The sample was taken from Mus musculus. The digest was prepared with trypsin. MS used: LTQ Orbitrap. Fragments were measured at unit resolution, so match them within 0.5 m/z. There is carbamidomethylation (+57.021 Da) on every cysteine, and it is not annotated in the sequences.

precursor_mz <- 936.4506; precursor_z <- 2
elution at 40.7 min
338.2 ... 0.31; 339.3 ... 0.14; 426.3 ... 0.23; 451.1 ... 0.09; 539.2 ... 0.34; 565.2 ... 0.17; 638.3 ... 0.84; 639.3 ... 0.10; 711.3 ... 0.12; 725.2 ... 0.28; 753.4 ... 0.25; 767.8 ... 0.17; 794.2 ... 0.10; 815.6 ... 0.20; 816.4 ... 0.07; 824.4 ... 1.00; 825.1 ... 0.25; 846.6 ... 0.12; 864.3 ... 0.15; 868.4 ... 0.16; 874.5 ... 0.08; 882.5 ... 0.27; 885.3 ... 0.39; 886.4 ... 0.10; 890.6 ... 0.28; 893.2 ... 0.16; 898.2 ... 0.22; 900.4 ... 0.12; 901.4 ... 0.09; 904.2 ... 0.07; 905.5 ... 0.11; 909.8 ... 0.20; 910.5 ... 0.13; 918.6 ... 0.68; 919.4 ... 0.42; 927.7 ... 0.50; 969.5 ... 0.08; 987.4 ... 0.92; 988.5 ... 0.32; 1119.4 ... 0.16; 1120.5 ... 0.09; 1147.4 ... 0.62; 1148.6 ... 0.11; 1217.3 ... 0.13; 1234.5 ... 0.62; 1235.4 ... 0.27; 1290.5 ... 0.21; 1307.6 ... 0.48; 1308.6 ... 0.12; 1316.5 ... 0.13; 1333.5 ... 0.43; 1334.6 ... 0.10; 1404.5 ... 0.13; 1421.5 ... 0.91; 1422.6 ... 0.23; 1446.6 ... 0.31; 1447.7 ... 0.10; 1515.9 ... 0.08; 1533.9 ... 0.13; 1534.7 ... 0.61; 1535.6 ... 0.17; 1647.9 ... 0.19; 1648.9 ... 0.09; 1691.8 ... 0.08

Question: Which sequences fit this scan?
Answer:
1) SHLLNCCPHDVLSGTR[Label:13C(6)] [near certain]

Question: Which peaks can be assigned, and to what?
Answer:
y14^2+	824.4
y9	987.4
y12	1421.5
y6	638.3
y10	1147.4
b10	1234.5
y13	1534.7
parent-H2O^2+	927.7
y11	1307.6
b11	1333.5
b7	885.3
y5	539.2
y9 iso1	988.5
b3	338.2
b12	1446.6
b6	725.2
b10 iso1	1235.4
y7	753.4
y12 iso1	1422.6
y4	426.3
y11-NH3	1290.5
y14	1647.9
b5	565.2
y13 iso1	1535.6
y13^2+ or b13^2+	767.8
b7-NH3	868.4
b9	1119.4
y12-NH3	1404.5
b11-NH3	1316.5
b10-NH3	1217.3
b15^2+	846.6
y12^2+	711.3
y11 iso1	1308.6
y10 iso1	1148.6
y6 iso1	639.3
b7 iso1	886.4
b12 iso1	1447.7
b11 iso1	1334.6
y14 iso1	1648.9
b4	451.1
b9 iso1	1120.5
y9-H2O	969.5
b15	1691.8
y14-NH3^2+	816.4

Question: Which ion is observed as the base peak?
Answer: m/z 824.4 = y14^2+; the last 14 residues (LLNCCPHDVLSGTR), charge 2+.

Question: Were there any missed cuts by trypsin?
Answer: Zero missed sites.

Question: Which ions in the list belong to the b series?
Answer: b3, b4, b5, b6, b7, b9, b10, b11, b12 and b15.